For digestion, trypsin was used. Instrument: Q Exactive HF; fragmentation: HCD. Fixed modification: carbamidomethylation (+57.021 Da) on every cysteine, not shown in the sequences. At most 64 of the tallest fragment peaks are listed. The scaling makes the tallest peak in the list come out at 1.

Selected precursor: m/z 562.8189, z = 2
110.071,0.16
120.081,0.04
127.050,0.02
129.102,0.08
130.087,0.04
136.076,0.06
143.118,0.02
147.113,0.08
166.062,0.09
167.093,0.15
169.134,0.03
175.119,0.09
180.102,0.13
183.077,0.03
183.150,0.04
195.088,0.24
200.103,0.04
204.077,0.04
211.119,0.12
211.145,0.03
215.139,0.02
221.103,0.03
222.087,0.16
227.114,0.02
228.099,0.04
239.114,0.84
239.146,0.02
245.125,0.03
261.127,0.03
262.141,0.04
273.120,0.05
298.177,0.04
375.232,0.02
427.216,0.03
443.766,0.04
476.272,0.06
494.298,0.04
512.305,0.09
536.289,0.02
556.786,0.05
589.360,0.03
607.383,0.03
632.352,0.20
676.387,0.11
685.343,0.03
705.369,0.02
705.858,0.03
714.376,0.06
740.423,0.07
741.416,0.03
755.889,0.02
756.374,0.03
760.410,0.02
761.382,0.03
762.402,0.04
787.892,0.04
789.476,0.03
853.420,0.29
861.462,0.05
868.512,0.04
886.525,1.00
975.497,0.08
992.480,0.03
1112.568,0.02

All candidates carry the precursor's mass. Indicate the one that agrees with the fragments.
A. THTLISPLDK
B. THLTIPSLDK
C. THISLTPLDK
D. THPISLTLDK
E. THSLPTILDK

D, sequence THPISLTLDK. For the b and y ions, the match counts are 6 for A, 6 for B, 6 for C, 11 for D and 8 for E.

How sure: very strong
Fragment ions: 110.071: imm(H), 129.102: y1-H2O, 130.087: y1-NH3, 147.113: y1, 183.150: internal-PI-CO, 211.119: a2, 211.145: internal-PI, 215.139: internal-LT, 221.103: b2-H2O, 239.114: b2, 262.141: y2, 298.177: internal-PIS, 443.766: y8 2+, 476.272: y4, 512.305: y9 2+, 536.289: b5, 589.360: y5, 676.387: y6, 789.476: y7, 868.512: y8-H2O, 886.525: y8
Apparently also in the isolation window: LM(+15.99)TTLHNTQPNFVR [z=3] - 175.119: y1, 261.127: b2, 632.352: y5, 760.410: y6, 861.462: y7, 975.497: y8, 1112.568: y9